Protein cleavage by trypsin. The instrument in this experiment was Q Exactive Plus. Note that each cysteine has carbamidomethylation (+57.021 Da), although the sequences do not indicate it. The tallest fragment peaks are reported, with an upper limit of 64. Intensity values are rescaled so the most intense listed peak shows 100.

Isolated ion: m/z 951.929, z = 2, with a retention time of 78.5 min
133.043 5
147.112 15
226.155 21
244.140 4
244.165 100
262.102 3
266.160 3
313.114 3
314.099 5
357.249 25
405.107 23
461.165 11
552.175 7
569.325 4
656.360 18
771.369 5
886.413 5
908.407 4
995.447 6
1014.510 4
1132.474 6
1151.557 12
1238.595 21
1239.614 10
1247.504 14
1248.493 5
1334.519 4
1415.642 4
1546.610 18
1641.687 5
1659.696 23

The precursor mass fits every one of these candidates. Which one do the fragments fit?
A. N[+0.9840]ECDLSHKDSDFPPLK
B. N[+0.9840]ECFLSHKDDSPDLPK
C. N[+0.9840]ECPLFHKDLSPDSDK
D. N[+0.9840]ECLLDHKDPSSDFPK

Choice B (N[+0.9840]ECFLSHKDDSPDLPK). Matched b and y fragment ions: 4 for A, 16 for B, 2 for C and 4 for D.

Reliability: 0.99
Peaks accounted for: 244.165 [y2] | 357.249 [y3] | 405.107 [b3] | 1659.696 [b14] | 1238.595 [y11] | 226.155 [y2-H2O] | 656.360 [y6] | 1546.610 [b13] | 147.112 [y1] | 1247.504 [b10] | 1151.557 [y10] | 552.175 [b4] | 1132.474 [b9] | 886.413 [y8] | 133.043 [Imm-C(cam)] | 1641.687 [b14-H2O] | 1334.519 [b11] | 569.325 [y5] | 1014.510 [y9] | 266.160 [int. HK]